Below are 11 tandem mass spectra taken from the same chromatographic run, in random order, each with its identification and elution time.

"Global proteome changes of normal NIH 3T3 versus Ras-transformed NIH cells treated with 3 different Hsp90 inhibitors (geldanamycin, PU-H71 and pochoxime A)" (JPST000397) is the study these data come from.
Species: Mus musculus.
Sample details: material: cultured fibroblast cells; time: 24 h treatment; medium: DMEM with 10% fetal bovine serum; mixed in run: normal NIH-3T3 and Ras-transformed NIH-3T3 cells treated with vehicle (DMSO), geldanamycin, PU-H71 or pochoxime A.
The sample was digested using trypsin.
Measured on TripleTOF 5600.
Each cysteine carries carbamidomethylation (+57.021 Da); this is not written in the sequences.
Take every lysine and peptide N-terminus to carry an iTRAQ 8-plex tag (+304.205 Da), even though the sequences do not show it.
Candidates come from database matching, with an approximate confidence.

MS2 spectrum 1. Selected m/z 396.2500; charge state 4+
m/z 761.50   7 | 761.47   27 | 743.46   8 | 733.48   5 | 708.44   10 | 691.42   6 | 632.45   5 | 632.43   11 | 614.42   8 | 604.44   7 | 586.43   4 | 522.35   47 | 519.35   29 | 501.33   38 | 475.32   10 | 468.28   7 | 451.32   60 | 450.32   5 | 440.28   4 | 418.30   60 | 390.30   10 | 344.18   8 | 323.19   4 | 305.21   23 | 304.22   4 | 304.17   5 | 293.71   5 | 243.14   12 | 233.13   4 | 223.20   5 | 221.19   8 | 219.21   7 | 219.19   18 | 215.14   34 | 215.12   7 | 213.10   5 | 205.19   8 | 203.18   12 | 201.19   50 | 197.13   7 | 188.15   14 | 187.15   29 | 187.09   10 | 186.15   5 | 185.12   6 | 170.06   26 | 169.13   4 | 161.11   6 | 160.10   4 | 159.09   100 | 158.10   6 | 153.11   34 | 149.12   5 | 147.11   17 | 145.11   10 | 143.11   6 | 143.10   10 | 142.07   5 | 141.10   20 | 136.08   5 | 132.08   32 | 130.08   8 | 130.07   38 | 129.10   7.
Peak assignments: 451.32 = y1, 522.35 = y2, 708.44 = y3, 418.30 = b1, 519.35 = b2, 632.43 = b3, 761.47 = b4, 691.42 = y3-NH3, 501.33 = b2-H2O, 614.42 = b3-H2O, 743.46 = b4-H2O, 390.30 = a1, 604.44 = a3, 187.15 = int. TL-CO, 215.14 = int. TL, 243.14 = int. LE, 344.18 = int. TLE, 159.09 = immonium W, 305.21 = cleaved tag
Likeliest peptide: LTLELWAK - very high
tR = 42.6 min

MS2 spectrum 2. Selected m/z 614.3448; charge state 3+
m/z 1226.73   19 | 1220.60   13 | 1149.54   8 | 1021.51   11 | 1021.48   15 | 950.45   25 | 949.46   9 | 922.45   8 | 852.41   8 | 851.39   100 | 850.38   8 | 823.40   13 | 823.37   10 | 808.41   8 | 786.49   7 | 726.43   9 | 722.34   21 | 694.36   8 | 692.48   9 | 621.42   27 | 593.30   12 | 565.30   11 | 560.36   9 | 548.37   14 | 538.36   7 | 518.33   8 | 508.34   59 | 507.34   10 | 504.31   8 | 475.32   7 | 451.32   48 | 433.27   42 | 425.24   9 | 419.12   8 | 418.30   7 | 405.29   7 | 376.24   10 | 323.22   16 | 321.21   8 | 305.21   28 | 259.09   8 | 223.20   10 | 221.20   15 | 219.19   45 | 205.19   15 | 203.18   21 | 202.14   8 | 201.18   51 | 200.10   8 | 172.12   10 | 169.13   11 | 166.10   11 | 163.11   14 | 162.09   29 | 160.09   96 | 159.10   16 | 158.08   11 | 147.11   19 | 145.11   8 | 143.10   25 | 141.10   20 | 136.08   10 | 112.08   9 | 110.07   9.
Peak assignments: 451.32 = y1, 508.34 = y2, 621.42 = y3, 433.27 = b1, 593.30 = b2, 722.34 = b3, 851.39 = b4, 950.45 = b5, 1021.48 = b6, 1149.54 = b7, 1220.60 = b8, 565.30 = a2, 694.36 = a3, 823.40 = a4, 922.45 = a5, 419.12 = int. CEE, 305.21 = cleaved tag
Likeliest peptide: QCEEVAQALGK - high
tR = 28.2 min

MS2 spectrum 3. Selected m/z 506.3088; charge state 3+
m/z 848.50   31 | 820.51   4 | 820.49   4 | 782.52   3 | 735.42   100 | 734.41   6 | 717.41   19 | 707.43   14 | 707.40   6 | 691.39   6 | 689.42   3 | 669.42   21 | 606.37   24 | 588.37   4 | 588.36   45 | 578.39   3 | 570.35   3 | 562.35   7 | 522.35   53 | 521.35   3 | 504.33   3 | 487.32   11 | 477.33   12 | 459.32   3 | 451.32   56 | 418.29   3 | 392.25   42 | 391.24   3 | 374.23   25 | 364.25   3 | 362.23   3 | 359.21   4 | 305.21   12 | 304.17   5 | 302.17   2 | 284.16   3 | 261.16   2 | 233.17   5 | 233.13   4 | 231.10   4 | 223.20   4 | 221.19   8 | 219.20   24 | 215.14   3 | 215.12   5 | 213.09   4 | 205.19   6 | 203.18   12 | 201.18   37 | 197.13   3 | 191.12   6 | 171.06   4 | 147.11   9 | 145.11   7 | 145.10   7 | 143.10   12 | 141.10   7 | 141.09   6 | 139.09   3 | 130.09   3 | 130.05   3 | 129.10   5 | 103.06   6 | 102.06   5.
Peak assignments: 451.32 = y1, 522.35 = y2, 669.42 = y3, 392.25 = b1, 606.37 = b3, 735.42 = b4, 848.50 = b5, 487.32 = b2-H2O, 588.37 = b3-H2O, 717.41 = b4-H2O, 364.25 = a1, 477.33 = a2, 578.39 = a3, 707.43 = a4, 215.14 = int. LT, 231.10 = int. TE, 233.17 = int. LF-CO, 261.16 = int. LF, 305.21 = cleaved tag
Likeliest peptide: SLTELFAK - very high
tR = 38.9 min

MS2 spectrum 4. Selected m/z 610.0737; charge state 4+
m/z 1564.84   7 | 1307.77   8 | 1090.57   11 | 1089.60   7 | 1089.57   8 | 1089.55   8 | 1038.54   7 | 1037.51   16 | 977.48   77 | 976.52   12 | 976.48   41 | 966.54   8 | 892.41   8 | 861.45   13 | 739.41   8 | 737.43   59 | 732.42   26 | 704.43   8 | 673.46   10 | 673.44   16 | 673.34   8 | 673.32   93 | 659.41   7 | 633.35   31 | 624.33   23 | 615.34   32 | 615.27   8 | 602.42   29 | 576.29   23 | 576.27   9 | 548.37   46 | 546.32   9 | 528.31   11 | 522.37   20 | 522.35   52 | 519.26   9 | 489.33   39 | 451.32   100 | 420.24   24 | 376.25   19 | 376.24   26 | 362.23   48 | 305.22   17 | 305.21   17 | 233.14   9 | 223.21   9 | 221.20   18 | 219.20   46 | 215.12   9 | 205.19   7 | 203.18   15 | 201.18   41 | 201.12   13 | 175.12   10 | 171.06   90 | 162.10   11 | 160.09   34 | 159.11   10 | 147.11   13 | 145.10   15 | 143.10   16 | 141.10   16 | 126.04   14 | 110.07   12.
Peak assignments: 175.12 = y1, 519.26 = y4, 576.27 = y5, 673.32 = y6, 376.25 = b1, 489.33 = b2, 602.42 = b3, 673.46 = b4, 1307.77 = b10, 1564.84 = b13, 110.07 = immonium H
Likeliest peptide: ALLAPLASHEAGEAEPGSQER - high
tR = 30.8 min

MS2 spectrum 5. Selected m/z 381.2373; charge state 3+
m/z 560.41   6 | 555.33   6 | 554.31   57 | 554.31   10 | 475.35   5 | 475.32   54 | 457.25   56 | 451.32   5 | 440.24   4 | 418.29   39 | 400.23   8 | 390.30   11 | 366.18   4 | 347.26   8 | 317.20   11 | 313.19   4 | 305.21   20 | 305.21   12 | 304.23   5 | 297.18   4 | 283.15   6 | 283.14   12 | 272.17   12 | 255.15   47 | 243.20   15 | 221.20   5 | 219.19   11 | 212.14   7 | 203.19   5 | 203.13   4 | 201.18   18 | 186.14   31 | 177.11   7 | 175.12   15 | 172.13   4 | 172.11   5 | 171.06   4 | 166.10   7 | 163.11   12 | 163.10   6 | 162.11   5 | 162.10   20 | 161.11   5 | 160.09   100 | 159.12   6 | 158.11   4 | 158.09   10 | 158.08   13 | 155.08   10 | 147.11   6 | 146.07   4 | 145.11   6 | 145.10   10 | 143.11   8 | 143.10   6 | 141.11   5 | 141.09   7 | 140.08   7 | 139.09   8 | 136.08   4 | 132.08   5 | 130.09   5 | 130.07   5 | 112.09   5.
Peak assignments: 175.12 = y1, 272.17 = y2, 400.23 = y3, 457.25 = y4, 554.31 = y5, 418.29 = b1, 475.32 = b2, 255.15 = y2-NH3, 390.30 = a1, 560.41 = a3, 283.14 = int. PGQ, 305.21 = cleaved tag
Likeliest peptide: LGLPGQPR - very high
tR = 23.0 min

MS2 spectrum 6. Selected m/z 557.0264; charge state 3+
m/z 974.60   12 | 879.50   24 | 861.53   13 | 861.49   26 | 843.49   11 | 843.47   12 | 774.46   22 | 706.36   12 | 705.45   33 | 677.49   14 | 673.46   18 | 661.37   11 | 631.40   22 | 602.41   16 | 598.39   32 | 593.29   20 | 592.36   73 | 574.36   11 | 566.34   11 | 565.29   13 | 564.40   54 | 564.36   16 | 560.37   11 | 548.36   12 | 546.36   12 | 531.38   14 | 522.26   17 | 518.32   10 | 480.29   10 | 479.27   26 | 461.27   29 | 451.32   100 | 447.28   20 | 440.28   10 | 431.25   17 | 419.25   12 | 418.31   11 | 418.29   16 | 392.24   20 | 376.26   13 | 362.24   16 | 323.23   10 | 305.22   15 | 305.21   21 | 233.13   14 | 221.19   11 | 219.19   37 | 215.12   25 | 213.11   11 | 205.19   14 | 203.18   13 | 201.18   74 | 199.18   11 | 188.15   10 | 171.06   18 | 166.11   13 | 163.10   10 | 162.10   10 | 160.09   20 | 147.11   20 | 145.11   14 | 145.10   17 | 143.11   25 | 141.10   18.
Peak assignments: 451.32 = y1, 564.40 = y2, 677.49 = y3, 392.24 = b1, 592.36 = b3, 705.45 = b4, 879.50 = b6, 461.27 = b2-H2O, 574.36 = b3-H2O, 774.46 = b5-H2O, 861.49 = b6-H2O, 305.21 = cleaved tag
Likeliest peptide: SSIISSILLK - very high
tR = 45.8 min

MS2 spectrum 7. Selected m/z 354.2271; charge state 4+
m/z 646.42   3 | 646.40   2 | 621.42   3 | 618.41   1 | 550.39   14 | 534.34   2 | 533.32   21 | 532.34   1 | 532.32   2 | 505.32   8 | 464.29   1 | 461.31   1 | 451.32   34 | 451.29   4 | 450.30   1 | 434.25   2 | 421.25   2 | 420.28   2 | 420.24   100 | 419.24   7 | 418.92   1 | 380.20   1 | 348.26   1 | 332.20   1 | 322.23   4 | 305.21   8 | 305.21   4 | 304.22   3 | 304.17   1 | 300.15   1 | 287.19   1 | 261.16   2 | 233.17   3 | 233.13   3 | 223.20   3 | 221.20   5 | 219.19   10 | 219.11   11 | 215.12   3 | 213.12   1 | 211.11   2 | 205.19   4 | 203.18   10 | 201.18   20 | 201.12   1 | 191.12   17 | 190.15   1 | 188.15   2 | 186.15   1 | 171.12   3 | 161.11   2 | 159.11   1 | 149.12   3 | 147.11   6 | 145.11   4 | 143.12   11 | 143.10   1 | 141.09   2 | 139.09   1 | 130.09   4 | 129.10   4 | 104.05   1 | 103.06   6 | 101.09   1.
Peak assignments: 451.32 = y1, 550.39 = y2, 621.42 = y3, 420.24 = b1, 533.32 = b2, 646.40 = b3, 505.32 = a2, 618.41 = a3, 191.12 = int. FA-CO, 219.11 = int. FA, 305.21 = cleaved tag
Likeliest peptide: DIIFAVK - very high
tR = 34.9 min

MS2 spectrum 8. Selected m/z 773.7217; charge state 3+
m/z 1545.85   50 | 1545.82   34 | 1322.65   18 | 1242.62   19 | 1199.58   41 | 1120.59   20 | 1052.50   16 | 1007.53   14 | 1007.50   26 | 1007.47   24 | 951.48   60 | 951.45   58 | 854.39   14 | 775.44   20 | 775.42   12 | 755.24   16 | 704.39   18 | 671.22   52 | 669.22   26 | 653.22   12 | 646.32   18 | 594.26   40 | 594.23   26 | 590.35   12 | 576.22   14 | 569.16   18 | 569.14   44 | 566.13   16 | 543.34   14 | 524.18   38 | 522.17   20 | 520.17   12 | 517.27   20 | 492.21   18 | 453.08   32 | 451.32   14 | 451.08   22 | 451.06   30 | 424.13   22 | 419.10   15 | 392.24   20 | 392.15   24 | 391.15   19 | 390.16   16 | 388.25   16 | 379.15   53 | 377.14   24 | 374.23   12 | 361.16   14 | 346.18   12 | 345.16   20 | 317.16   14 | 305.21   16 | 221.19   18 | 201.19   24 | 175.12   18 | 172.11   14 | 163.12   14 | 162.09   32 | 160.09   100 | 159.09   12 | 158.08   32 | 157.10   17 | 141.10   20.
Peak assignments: 175.12 = y1, 517.27 = y4, 646.32 = y5, 951.48 = y8, 1052.50 = y9, 1199.58 = y10, 392.24 = b1, 590.35 = b3, 704.39 = b4, 1007.50 = b7, 1120.59 = b8, 305.21 = cleaved tag
Likeliest peptide: SPTNSSEIFTPAHEENVR - very high
tR = 23.6 min

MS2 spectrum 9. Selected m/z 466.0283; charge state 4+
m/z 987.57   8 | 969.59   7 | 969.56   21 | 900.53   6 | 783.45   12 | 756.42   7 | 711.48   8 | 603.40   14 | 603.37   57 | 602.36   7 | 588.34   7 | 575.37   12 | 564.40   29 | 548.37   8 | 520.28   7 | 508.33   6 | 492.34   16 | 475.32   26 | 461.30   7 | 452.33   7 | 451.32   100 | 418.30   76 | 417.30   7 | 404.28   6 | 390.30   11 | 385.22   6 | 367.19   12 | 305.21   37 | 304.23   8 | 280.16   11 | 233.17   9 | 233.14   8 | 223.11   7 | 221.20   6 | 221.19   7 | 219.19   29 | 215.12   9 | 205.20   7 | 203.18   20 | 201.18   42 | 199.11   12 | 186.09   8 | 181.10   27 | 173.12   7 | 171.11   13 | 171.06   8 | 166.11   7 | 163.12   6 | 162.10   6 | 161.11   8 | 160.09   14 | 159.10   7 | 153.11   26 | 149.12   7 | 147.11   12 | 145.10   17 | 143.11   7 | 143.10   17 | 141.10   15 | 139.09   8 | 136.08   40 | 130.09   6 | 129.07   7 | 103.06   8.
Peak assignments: 451.32 = y1, 564.40 = y2, 711.48 = y3, 418.30 = b1, 475.32 = b2, 603.37 = b3, 900.53 = b6, 987.57 = b7, 783.45 = b5-H2O, 969.56 = b7-H2O, 390.30 = a1, 575.37 = a3, 171.11 = int. PT-CO, 199.11 = int. PT, 136.08 = immonium Y
Likeliest peptide: IGQPTVSYFLK - very high
tR = 39.1 min

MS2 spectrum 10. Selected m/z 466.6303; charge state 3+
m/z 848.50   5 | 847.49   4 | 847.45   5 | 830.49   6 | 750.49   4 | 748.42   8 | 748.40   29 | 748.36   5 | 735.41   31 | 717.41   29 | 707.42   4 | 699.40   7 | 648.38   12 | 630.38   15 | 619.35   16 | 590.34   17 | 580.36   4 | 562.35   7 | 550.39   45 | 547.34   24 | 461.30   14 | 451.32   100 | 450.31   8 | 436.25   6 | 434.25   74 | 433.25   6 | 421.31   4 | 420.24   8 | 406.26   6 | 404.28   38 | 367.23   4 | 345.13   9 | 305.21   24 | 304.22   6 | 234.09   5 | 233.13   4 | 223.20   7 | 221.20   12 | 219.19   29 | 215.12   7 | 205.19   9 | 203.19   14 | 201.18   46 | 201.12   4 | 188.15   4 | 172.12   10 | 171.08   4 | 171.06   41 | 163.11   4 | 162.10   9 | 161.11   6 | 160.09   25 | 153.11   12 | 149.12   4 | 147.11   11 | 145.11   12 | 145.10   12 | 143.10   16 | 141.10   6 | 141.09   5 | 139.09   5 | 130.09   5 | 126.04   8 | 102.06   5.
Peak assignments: 451.32 = y1, 550.39 = y2, 750.49 = y4, 434.25 = b1, 547.34 = b2, 648.38 = b3, 735.41 = b4, 848.50 = b5, 630.38 = b3-H2O, 717.41 = b4-H2O, 830.49 = b5-H2O, 406.26 = a1, 305.21 = cleaved tag
Likeliest peptide: ELTSLVK - very high
tR = 29.7 min

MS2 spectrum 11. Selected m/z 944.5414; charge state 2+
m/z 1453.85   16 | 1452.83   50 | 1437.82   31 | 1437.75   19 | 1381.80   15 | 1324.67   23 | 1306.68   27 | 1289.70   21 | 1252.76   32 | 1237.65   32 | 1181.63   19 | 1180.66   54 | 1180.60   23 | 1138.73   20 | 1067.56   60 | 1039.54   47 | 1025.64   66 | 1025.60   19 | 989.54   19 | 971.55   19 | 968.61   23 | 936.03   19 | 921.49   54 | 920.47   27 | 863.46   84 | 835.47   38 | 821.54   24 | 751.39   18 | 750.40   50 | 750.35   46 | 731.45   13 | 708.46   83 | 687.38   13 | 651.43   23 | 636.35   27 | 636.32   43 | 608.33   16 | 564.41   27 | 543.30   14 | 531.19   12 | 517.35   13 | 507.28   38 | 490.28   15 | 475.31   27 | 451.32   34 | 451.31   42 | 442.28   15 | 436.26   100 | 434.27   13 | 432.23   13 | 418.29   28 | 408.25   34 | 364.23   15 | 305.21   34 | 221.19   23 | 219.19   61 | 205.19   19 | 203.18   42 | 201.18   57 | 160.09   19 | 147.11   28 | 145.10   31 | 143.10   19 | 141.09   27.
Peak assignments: 451.32 = y1, 564.41 = y2, 651.43 = y3, 708.46 = y4, 821.54 = y5, 968.61 = y6, 1025.64 = y7, 1138.73 = y8, 1252.76 = y9, 1381.80 = y10, 1452.83 = y11, 436.26 = b1, 507.28 = b2, 863.46 = b5, 920.47 = b6, 1067.56 = b7, 1237.65 = b9, 1324.67 = b10, 1437.75 = b11, 1306.68 = b10-H2O, 408.25 = a1, 608.33 = a3, 835.47 = a5, 936.03 = p-NH3²⁺, 305.21 = cleaved tag
Likeliest peptide: MAENLGFLGSLK - very high
tR = 45.0 min